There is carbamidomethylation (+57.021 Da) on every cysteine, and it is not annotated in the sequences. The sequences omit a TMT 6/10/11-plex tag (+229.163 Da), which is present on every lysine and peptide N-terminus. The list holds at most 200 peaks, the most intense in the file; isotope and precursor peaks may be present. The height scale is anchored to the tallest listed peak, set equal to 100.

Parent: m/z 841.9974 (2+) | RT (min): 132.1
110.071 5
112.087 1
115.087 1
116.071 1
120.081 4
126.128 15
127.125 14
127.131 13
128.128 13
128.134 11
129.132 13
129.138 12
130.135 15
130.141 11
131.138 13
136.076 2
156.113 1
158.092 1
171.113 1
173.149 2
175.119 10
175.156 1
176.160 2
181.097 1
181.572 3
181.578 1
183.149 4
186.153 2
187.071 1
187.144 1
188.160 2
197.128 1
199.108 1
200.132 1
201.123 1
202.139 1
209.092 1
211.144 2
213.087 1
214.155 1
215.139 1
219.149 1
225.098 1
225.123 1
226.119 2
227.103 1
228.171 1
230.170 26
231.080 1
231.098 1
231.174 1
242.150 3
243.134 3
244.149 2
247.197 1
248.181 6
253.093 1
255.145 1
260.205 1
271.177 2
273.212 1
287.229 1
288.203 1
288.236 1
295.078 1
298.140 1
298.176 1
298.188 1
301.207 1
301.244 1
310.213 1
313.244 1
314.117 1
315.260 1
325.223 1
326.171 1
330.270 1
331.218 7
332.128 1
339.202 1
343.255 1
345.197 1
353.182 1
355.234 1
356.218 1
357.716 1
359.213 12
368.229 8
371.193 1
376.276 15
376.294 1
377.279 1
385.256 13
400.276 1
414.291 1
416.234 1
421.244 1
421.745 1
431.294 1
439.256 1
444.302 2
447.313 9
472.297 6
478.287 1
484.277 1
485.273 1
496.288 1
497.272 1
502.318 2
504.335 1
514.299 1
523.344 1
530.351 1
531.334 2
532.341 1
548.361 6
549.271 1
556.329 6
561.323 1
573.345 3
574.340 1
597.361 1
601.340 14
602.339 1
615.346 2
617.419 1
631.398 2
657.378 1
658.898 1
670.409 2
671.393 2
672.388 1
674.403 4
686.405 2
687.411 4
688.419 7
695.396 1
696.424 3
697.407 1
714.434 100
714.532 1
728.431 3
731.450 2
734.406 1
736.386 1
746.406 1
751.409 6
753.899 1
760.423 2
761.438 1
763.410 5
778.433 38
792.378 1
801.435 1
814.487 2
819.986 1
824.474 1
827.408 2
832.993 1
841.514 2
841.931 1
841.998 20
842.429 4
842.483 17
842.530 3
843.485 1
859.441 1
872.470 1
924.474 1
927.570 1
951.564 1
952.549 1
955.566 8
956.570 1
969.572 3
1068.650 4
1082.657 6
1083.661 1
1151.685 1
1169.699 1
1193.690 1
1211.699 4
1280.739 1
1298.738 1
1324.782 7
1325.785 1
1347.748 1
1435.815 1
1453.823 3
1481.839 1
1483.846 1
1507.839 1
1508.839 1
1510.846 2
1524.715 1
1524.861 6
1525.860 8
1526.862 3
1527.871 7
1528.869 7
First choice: ELELQILTEPIR
How sure: very high
Mods: only the fixed ones
Chemical formula: C73[13C]4H132N17[15N]O23
Precursor error: -0.9 ppm
Share of listed intensity explained: 47%
Bond coverage: 10 of 11
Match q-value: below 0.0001
Measured neutral mass: 1681.980 Da
Residues whose order the peaks leave open: Q5-I6
Peak labels: immonium R-17 (112.09) | reporter (126.13) | reporter (127.13) | reporter (127.13) | reporter (128.13) | reporter (128.13) | reporter (129.13) | reporter (129.14) | reporter (130.14) | reporter (130.14) | reporter (131.14) | y1-17 (158.09) | y1 (175.12) | PI-28 internal (183.15) | LT-28 internal (187.14) | LT-18 internal (197.13) | EP-28 internal (199.11) | EP-18 internal (209.09) | PI internal (211.14) | TE-18 internal (213.09) | LQ-28 internal (214.16) | LT internal (215.14) | LE-18 internal (225.12) | EP internal (227.10) | tag ion (230.17) | TE internal (231.10) | tag ion 13C (231.17) | LQ internal (242.15) | LE internal (243.13) | y2-17 (271.18) | y2 (288.20) | a1 (331.22) | ELQ-18 internal (353.18) | LQI internal (355.23) | LEL internal (356.22) | b1 (359.21) | y3-17 (368.23) | ELQ internal (371.19) | y3 (385.26) | a2 (444.30) | b2 (472.30) | LELQ internal (484.28) | y4-18 (496.29) | y4-17 (497.27) | y4 (514.30) | a3 (573.35) | b3 (601.34) | b3 13C (602.34) | y5 (615.35) | y6 (728.43) | b5-18 (824.47) | precursor-18^2 (832.99) | precursor^2 (842.00) | a6 (927.57) | y8-18 (951.56) | y8-17 (952.55) | b6 (955.57) | b6 13C (956.57) | y8 (969.57) | b7 (1068.65) | y9 (1082.66) | y9 13C (1083.66) | b8-18 (1151.69) | b8 (1169.70) | y10-18 (1193.69) | y10 (1211.70) | b9-18 (1280.74) | b9 (1298.74) | y11 (1324.78) | y11 13C (1325.79)

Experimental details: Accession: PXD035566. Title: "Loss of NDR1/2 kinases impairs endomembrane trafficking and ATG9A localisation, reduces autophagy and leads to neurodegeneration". organism=Mus musculus. The sample: strain: C57BL/6J background; material: hippocampus; time: postnatal day 20; extract: total proteome (phospho-enrichment flow-through), high-pH reversed-phase fraction; tmt mix: 5 control and 5 Ndr1/2 double knockout hippocampi; fraction: high-pH fraction 4. Enzyme: trypsin. Instrument: Orbitrap Eclipse, HCD.